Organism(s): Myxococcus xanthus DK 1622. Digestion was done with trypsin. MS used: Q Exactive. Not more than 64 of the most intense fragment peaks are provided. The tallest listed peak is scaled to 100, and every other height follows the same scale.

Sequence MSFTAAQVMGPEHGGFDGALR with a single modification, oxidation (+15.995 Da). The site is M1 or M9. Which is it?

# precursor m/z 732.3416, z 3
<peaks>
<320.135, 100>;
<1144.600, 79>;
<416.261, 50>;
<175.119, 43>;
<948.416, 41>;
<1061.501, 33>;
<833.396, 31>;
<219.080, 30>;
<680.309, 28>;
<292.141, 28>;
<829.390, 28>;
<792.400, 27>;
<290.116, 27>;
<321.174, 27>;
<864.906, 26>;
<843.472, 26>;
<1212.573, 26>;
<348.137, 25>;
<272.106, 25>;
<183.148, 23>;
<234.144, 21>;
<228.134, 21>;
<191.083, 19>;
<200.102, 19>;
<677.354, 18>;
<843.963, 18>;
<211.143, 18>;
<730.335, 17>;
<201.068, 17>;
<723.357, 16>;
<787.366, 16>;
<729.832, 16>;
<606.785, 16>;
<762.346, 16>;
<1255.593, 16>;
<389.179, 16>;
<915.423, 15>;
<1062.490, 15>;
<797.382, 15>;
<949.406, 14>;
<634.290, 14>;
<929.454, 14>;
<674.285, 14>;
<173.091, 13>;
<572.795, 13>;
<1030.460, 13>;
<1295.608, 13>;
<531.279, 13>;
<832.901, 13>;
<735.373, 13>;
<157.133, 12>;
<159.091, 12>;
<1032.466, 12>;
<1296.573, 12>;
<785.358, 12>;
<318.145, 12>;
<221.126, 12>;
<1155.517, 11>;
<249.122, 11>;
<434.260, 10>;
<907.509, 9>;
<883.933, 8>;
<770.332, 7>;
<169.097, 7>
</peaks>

Modification site M9, peptide MSFTAAQVM[Oxidation]GPEHGGFDGALR. b2 at 219.080, y13++ at 680.309 and y16++ at 829.390 can be matched with the modification on M9, but not with it on M1.

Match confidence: 0.99
Explained peaks: 175.119 is y1, 191.083 is a2, 201.068 is b2-H2O, 219.080 is b2, 348.137 is b3-H2O, 416.261 is y4, 531.279 is y5, 606.785 is y12++, 680.309 is y13++, 729.832 is y14++, 730.335 is y14++ 13C, 735.373 is y7, 785.358 is y15-NH3++, 792.400 is y8, 829.390 is y16++, 864.906 is y17++, 915.423 is y18++, 929.454 is y9, 1032.466 is y20++, 1212.573 is y12, 1295.608 is y13-CH4SO